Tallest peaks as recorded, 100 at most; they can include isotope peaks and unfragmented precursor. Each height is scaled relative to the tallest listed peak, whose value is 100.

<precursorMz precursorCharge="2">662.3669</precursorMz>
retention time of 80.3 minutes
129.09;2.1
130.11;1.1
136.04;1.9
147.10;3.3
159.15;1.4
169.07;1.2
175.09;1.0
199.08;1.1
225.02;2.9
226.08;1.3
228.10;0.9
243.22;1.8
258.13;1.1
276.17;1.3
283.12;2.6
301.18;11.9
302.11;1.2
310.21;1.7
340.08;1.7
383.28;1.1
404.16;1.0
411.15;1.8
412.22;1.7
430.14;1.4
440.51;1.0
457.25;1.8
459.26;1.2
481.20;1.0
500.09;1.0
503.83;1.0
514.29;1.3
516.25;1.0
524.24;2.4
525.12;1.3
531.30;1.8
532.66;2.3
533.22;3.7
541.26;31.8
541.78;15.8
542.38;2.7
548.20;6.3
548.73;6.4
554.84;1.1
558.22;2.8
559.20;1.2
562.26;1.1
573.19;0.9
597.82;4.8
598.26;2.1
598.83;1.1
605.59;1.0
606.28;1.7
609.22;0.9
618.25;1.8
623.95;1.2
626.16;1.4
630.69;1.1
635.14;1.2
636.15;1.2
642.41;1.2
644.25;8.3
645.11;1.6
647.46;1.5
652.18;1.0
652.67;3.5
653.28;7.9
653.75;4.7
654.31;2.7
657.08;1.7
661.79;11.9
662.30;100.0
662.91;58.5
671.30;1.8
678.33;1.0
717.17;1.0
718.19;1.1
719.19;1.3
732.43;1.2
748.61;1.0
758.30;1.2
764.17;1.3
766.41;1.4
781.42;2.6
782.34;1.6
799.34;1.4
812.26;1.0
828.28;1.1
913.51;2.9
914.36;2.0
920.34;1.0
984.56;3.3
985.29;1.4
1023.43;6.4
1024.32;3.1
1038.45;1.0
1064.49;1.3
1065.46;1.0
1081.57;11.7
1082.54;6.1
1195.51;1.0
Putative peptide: [Acetyl]-SLPANQIKEPGK
Assignment confidence: high
Modifications: acetylation on the N-terminus
Calculated mass: 1322.7194 Da
Precursor error: -0.1 ppm
Matched intensity: 25%
Annotation: 541.78 [y10(2+)]; 301.18 [y3]; 1081.57 [y10]; 653.28 [b6]; 1023.43 [b9]; 1082.54 [y10 isotope]; 597.82 [y11(2+)]; 984.56 [y9]; 147.10 [y1]; 1024.32 [b9 isotope]; 913.51 [y8]; 225.02 [b2-H2O]; 558.22 [y5]; 283.12 [y3-H2O]; 781.42 [y7-H2O]; 129.09 [y1-H2O]; 914.36 [y8 isotope]; 671.30 [y6]; 411.15 [b4]; 243.22 [b2]; 340.08 [b3]; 782.34 [y7-H2O isotope]; 766.41 [b7]; 430.14 [y4]; 559.20 [y5 isotope]; 383.28 [a4]

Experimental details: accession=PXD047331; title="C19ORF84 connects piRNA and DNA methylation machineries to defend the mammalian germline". The sample originates from Mus musculus. Enzymatic digestion was performed using trypsin. MS/MS on Orbitrap Fusion Lumos, fragmentation by HCD. Fragment tolerance: 0.5 m/z.